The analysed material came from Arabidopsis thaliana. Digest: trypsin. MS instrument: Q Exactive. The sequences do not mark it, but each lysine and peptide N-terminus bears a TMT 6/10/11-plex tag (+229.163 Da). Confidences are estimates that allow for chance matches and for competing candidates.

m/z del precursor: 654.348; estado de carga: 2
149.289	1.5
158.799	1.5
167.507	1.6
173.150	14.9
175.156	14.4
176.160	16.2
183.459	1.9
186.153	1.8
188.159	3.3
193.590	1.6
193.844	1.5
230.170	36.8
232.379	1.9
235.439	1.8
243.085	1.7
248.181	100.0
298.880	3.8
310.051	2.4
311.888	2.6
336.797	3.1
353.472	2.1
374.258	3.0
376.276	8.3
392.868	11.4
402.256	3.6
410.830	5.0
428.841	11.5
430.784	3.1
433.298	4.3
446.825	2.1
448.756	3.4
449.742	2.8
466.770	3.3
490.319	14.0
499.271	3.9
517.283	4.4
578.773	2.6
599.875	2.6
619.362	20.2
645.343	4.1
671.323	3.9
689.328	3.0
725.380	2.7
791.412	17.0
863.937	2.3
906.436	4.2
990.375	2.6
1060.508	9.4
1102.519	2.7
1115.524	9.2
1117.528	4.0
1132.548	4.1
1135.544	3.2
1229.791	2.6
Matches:
1) TADGDEGGK [0.99]
Mods: only the fixed ones; Chemical formula: C48[13C]8H92N12[15N]2O21; Monoisotopic mass: 1306.6771 Da; Bonds covered: 6 of 8; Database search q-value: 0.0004; Measured neutral mass: 1306.681 Da
Marked peaks: 230.170: tag ion; 374.258: a2; 376.276: y1; 402.256: b2; 433.298: y2; 490.319: y3; 499.271: b3-H2O; 517.283: b3; 619.362: y4; 645.343: prec-H2O++; 671.323: b5-H2O; 689.328: b5; 791.412: y6; 906.436: y7